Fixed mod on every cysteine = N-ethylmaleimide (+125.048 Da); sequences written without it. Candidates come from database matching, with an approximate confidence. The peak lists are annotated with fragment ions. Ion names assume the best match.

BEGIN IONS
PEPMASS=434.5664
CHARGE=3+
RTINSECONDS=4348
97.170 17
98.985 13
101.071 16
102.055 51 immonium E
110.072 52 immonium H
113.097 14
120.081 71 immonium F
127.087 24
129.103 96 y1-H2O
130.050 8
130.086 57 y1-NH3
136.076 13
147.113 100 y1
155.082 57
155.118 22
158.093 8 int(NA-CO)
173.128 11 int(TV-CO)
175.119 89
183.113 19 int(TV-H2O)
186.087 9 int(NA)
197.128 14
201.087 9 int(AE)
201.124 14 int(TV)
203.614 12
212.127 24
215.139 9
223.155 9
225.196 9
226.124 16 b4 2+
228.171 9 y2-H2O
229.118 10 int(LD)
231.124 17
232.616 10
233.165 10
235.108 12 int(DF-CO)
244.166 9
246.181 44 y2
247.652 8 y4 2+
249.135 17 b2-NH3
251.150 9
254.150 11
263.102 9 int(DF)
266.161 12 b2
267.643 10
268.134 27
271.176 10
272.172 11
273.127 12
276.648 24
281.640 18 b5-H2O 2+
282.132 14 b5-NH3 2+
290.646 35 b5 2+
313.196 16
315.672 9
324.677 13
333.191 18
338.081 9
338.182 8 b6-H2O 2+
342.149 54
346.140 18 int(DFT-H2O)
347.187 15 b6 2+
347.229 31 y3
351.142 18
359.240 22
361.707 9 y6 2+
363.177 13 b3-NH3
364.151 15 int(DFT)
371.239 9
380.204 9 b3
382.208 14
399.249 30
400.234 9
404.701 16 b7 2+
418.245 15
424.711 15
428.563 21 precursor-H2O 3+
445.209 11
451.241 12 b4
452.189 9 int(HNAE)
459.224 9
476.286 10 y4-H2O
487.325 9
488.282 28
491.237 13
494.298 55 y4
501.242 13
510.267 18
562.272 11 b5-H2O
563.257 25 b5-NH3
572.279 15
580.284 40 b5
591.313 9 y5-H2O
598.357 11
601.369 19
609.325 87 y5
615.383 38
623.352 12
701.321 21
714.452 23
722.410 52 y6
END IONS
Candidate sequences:
#1 KHNAELDFTVK - 0.99
Theoretical neutral mass: 1300.6776 Da
Bonds covered: 9 of 10
Neutral mass: 1300.677 Da

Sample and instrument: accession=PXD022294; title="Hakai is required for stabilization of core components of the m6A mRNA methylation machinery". Sample species: Drosophila melanogaster. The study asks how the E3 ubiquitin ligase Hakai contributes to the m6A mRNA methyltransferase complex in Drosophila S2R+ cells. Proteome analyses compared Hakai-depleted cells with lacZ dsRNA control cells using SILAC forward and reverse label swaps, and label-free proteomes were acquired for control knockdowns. Sample conditions: strain: S2R+; material: cells; genotype: control knockdown (lacZ dsRNA). The proteins underwent trypsin digestion. Acquired on Q Exactive Plus with HCD.